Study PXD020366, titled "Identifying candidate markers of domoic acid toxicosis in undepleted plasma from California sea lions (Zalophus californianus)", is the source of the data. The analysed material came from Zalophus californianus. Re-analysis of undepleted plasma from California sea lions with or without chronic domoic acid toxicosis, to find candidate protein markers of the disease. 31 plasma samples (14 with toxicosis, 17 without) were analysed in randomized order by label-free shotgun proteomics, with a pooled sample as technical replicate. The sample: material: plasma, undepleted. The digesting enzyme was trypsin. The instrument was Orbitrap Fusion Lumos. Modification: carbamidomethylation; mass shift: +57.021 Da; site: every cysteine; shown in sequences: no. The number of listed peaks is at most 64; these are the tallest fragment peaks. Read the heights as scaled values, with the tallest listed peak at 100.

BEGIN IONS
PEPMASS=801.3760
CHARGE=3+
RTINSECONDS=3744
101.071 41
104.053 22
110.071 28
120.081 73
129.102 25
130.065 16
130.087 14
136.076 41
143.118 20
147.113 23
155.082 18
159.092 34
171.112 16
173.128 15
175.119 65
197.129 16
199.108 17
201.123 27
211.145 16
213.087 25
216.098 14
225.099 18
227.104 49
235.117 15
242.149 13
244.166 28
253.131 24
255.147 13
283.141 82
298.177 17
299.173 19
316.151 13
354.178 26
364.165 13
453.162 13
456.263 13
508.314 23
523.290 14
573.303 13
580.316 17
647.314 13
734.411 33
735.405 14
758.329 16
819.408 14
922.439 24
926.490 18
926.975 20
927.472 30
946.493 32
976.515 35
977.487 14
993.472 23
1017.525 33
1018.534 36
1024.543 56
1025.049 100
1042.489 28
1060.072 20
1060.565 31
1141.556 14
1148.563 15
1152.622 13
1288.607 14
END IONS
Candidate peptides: {"PPLVTPEPDAMCTAFQENEQK": "85%"}
Elemental formula: C103H160N26O36S2
Monoisotopic mass: 2401.0930 Da
Precursor mass error: +5.5 ppm
Bond coverage: 8 of 20
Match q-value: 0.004
Protein: Albumin (ALB, A0A6J2DJK1)
Precursor neutral mass: 2401.106 Da
Peptide ends: one end was not made by the enzyme
Residues whose order the peaks leave open: P1-T5, P6-E7, P8-D9, C12-T13, F15-Q20
Labelled peaks: 147.113 = y(1) | 922.439 = y(7) | 993.472 = y(8) | 508.314 = b(5) | 734.411 = b(7) | 946.493 = b(9) | 1017.525 = b(10) | 1148.563 = b(11) | 129.102 = y(1)-H2O | 130.087 = y(1)-NH3 | 758.329 = y(6)-NH3 | 298.177 = int(VTP) | 101.071 = imm Q | 104.053 = imm M | 120.081 = imm F | 1018.534 = b(10) isotope